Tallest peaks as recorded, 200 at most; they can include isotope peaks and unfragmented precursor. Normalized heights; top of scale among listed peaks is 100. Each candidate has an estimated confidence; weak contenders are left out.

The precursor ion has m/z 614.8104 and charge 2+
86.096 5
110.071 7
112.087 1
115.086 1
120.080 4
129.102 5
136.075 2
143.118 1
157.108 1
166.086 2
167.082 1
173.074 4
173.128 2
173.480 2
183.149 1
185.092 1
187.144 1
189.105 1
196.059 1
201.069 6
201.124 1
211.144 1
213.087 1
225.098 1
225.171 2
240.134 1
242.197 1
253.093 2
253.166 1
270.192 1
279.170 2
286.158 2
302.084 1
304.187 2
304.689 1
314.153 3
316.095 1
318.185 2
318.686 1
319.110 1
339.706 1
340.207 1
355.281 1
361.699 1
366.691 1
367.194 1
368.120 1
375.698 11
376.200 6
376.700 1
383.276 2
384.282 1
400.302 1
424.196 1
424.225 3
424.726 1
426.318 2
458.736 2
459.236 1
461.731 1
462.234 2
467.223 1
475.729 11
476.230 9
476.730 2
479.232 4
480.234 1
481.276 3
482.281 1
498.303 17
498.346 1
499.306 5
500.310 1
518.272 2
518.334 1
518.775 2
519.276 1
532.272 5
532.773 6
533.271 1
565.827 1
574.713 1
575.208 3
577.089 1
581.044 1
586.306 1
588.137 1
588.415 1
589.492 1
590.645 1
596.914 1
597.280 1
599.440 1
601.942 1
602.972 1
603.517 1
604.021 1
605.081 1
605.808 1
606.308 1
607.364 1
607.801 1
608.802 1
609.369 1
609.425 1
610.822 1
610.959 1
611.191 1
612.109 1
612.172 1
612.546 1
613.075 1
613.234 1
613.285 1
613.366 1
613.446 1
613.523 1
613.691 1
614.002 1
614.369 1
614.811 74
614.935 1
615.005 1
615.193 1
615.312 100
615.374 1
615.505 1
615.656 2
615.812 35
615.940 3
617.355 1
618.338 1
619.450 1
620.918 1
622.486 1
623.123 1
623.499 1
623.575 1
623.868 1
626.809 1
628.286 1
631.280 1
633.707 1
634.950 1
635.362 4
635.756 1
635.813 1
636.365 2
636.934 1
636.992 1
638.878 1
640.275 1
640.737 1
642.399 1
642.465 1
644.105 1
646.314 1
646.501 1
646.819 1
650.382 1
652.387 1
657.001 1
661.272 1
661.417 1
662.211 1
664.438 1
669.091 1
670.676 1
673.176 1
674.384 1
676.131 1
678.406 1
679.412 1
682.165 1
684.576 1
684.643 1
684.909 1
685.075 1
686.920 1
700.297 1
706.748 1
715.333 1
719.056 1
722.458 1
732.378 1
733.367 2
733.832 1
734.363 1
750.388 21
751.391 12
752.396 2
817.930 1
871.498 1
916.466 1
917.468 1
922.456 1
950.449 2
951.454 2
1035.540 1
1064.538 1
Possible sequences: {"RLIDHDPCLF": "confident"}
Modifications: none | Cleavages seen: 8 of 9 | Protein: Abnormal spindle-like microcephaly-associated protein (ASPM, Q8IZT6) | Protein positions: 904-913 | Protein's organism: Homo sapiens | Measured neutral mass: 1227.606 Da | Order not shown by the fragments: R1-L2
Fragment annotation: p^2 614.811; b6 750.388; b4 498.303; b6+i 751.391; b6^2 375.698; b8^2 475.729; b8^2+i 476.230; Imm-H 110.071; int PC 201.069; b6^2+i 376.200; b9^2+i 532.773; Imm-L/I 86.096; b9^2 532.272; b4+i 499.306; b5 635.362; int PC-CO 173.074; y4 479.232; Imm-F 120.080; b4-NH3 481.276; b7^2 424.225; int PCL 314.153; b5^2 318.185; b3 383.276; b6-NH3 733.367; y1 166.086; b8 950.449; b6+2i 752.396; b8^2+2i 476.730; b8+i 951.454; y2 279.170; int DH 253.093; b5+i 636.365; int DPC 316.095; b2-NH3 253.166; int DP 213.087; b4+2i 500.310; b5-NH3 618.338; b5^2+i 318.686; y4+i 480.234; b6^2+2i 376.700; b7^2+i 424.726; a8 922.456; b9^2+2i 533.271; b2 270.192; int DHD 368.120; p-H2O^2 605.808; a5 607.364; a3 355.281; b4-NH3+i 482.281; b6-H2O 732.378; p-H2O^2+i 606.308; int DP-CO 185.092; b6-H2O^2 366.691; int DH-CO 225.098; Imm-R-NH3 112.087; b5-H2O 617.355; b3+i 384.282; b6-H2O^2+i 367.194; a2 242.197

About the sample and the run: Material from Homo sapiens was analysed. Sample conditions: run type: fraction series; strain: SK-N-MC expressing HLA-A*02:01; material: cells; health: Ewing sarcoma; treatment: interferon gamma; dose: 100 IU/mL; time: 24 h; extract: HLA class I peptides (bb7.2 immunoprecipitation); fraction: 6. Proteolytic digestion was not part of the sample preparation. Instrument: Orbitrap Fusion, HCD.